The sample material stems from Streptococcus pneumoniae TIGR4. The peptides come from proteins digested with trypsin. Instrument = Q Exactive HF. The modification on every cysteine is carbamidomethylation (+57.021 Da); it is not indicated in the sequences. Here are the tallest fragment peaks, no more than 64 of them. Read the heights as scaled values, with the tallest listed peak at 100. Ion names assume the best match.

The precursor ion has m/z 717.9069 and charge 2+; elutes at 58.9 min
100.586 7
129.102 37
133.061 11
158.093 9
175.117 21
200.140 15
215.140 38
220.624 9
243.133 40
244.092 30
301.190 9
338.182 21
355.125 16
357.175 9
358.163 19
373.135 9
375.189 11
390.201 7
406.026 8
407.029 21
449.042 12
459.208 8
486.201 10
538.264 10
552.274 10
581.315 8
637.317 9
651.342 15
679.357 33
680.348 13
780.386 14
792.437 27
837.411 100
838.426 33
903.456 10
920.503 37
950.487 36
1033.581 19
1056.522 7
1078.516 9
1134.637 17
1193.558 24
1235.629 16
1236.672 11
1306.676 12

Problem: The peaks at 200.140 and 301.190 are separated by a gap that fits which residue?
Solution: The gap comes to 101.050. The residue that fits is threonine (T), residue mass 101.048.

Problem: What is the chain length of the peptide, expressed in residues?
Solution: It contains 13 residues.

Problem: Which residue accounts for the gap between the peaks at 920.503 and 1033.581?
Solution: The interval measures 113.078 and matches leucine or isoleucine (L/I), residue mass 113.084.

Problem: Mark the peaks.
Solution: 175.117 y1 +R; 679.357 y6; 792.437 y7 +L; 920.503 y8 +Q; 1033.581 y9 +I; 1134.637 y10 +T; 200.140 b2 +KA; 301.190 b3 +T; 158.093 y1-NH3; 903.456 y8-NH3

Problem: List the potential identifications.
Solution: KATTIQLGNYIGR
Reliability: very high

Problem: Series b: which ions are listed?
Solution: b2 and b3.

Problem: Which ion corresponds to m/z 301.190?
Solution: The peak at m/z 301.190 belongs to b3, i.e. the first 3 residues (KAT), charge 1+.